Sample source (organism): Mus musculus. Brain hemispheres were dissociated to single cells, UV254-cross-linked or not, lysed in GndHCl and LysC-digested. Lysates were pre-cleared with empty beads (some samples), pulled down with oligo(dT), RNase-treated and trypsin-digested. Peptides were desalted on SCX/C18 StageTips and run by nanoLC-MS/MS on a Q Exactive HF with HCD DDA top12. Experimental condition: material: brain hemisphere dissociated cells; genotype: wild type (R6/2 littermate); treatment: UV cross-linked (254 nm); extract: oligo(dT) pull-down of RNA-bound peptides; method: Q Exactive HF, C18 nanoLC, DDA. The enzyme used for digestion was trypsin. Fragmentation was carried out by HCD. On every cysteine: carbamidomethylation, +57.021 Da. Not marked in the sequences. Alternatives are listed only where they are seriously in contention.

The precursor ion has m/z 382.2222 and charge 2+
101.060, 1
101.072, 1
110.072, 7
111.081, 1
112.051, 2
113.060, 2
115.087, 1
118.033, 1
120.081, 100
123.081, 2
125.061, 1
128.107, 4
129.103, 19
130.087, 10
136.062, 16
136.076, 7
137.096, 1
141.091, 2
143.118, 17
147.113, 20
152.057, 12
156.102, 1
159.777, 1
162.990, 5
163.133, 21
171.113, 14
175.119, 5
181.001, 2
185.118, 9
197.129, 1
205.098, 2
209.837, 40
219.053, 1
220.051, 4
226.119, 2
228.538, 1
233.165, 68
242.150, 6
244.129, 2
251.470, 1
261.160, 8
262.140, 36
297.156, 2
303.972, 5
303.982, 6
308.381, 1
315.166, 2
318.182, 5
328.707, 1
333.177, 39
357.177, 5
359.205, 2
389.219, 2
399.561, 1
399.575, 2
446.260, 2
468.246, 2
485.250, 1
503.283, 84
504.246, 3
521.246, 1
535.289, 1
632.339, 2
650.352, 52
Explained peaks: y1 +K = 147.113, y2 +D = 262.140, y3 +A = 333.177, y4 +I = 446.260, y5 +G = 503.283, y6 +F = 650.352, b2 +LF = 261.160, b3 +G = 318.182, y1-H2O = 129.103, y1-NH3 = 130.087, y2-H2O = 244.129, y3-H2O = 315.166, y6-H2O = 632.339, a2 = 233.165, internal GI-CO = 143.118, internal GI = 171.113, internal FG = 205.098, internal GIA = 242.150, internal GIAD = 357.177, internal FGIA = 389.219, imm F = 120.081
Shortlist: {"LFGIADK": "99%"}
Formula: C36H58N8O10 | Cleavages seen: 6 of 6 | Order not fixed by the main ion series: none